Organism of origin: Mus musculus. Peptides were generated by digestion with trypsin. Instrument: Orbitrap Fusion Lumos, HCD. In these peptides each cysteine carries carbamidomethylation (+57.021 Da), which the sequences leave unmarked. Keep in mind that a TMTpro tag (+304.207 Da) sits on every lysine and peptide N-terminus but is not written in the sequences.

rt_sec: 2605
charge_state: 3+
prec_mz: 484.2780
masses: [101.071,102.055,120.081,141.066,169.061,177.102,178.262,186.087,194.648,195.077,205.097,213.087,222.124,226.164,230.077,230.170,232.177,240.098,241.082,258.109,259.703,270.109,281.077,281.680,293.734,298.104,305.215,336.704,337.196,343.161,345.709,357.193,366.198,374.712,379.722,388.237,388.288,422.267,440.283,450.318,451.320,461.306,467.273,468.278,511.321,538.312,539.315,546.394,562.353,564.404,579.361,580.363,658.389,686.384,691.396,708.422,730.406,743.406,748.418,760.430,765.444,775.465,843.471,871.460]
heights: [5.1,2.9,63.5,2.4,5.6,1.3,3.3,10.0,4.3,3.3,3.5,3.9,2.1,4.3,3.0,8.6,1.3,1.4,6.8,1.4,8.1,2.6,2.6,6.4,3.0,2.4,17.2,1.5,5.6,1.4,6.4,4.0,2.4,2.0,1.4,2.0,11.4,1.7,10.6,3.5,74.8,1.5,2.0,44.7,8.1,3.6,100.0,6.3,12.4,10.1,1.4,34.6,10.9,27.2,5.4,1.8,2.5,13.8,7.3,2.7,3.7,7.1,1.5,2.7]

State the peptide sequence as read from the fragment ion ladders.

With m/z 484.2780 and charge 3+, the precursor has a neutral mass of 1449.812 Da.

y ions in order from the C-terminus, measured from water plus a proton (19.018):
y1 451.320: +432.302 = K(+304.21)
y2 580.363: +129.043 = E
y3 708.422: +128.059 = Q
y4 765.444: +57.022 = G
MH+ exceeds the last y ion by 685.38, corresponding to a gap, left open

b ions read from the N-terminal end; the starting point is a proton (1.007):
b1 468.278: +467.271 = Y with the terminal +304.21
b2 539.315: +71.037 = A
b3 686.384: +147.069 = F
b4 743.406: +57.022 = G
b5 871.460: +128.054 = Q
Last b ion to MH+ minus water: 561.35 = a gap that fits E + K(+304.21) (order open)

So the match is YAFGQEK, and its mass works out to 1449.811 Da.

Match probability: 0.99
Explained peaks: 451.32 is y1; 226.16 is y1(2+); 580.36 is y2; 708.42 is y3; 765.44 is y4; 468.28 is b1; 539.32 is b2; 686.38 is b3; 743.41 is b4; 871.46 is b5; 562.35 is y2-H2O; 281.68 is y2-H2O(2+); 691.40 is y3-NH3; 345.71 is y3-H2O(2+); 748.42 is y4-NH3; 374.71 is y4-NH3(2+); 440.28 is a1; 511.32 is a2; 658.39 is a3; 843.47 is a5; 177.10 is internal FG-CO; 186.09 is internal GQ; 205.10 is internal FG; 240.10 is internal QE-H2O; 258.11 is internal QE; 101.07 is Q immonium; 102.06 is E immonium; 120.08 is F immonium; 305.22 is intact tag